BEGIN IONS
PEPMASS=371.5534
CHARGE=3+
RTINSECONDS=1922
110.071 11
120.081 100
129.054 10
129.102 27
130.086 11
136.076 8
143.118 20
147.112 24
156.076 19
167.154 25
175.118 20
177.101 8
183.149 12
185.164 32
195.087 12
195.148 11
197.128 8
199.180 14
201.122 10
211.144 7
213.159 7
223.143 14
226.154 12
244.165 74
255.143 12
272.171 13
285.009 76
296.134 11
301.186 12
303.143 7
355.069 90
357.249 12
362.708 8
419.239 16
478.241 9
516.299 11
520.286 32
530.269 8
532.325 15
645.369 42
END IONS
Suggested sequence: GHTVTFLLPK
How sure: favoured
Close rivals: GHTVTFLIPK - outside chance
Mass alone cannot separate the I and L versions.
Neutral mass: 1111.638 Da
Matched peaks, assuming the first:
110.071	imm H
120.081	imm F
129.102	y1-H2O
130.086	y1-NH3
147.112	y1
195.087	b2
226.154	y2-H2O
244.165	y2
296.134	b3
357.249	y3
478.241	b5-H2O

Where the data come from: The specimen is from Arabidopsis thaliana. The study looks for proteins that interact with QQS in Arabidopsis anthers at flower stages 12-15. Anthers from plants overexpressing tagged QQS (35S:QQS-Flag or 35S:QQS-GFP) and from wild type were immunoprecipitated with anti-FLAG or anti-GFP and analysed by MS. Wild type serves as the background control for each tag. Anthers at flower stages 12-15 were collected; proteins were immunoprecipitated via the FLAG or GFP tag and analysed by LC-MS/MS on an LTQ instrument. Conditions of this sample: material: anthers; time: flower stage 12-15; genotype: wild type; extract: anti-FLAG immunoprecipitation. Digestion protease: trypsin. Fragmentation: HCD; instrument: LTQ.